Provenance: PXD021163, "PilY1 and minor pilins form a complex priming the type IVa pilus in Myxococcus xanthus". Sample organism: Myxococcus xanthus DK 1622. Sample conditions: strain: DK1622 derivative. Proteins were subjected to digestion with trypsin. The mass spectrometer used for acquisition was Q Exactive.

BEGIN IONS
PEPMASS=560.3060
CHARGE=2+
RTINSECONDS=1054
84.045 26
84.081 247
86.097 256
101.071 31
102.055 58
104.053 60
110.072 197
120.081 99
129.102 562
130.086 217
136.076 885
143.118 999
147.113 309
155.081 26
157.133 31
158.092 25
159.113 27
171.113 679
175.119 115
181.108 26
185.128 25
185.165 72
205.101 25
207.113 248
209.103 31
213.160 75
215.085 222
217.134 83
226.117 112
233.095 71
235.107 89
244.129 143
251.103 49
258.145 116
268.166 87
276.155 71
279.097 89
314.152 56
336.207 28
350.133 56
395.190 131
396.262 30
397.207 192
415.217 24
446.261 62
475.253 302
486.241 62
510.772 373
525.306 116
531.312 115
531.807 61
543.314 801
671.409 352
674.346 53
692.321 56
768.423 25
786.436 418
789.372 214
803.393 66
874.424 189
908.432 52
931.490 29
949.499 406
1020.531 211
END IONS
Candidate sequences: {"VAYDKPGLEK": "99%"}
Mods: none
Chemical formula: C51H82N12O16
Theoretical neutral mass: 1118.5972 Da
Matched intensity: 79%
Bond coverage: 8 of 9
Protein: Aminopeptidase (MXAN_6822, Q1CXD4)
Residues: 529-538
Protein's organism: Myxococcus xanthus
Observed mass: 1118.597 Da
Order not shown by the fragments: G7-L8
Peak assignments: 147.113 (y1 +K), 276.155 (y2 +E), 446.261 (y4 +GL), 543.314 (y5 +P), 671.409 (y6 +K), 336.207 (y6++), 786.436 (y7 +D), 949.499 (y8 +Y), 475.253 (y8++), 1020.531 (y9 +A), 510.772 (y9++), 171.113 (b2 +VA), 674.346 (b6), 129.102 (y1-H2O), 130.086 (y1-NH3), 258.145 (y2-H2O), 525.306 (y5-H2O), 768.423 (y7-H2O), 931.490 (y8-H2O), 143.118 (a2), 155.081 (PG internal), 207.113 (AY-CO internal), 235.107 (AY internal), 244.129 (DK internal), 251.103 (YD-CO internal), 268.166 (PGL internal), 279.097 (YD internal), 350.133 (AYD internal), 396.262 (KPGL internal), 397.207 (PGLE internal), 84.045 (immonium E-H2O), 84.081 (immonium K-NH3), 86.097 (immonium L/I), 102.055 (immonium E), 136.076 (immonium Y)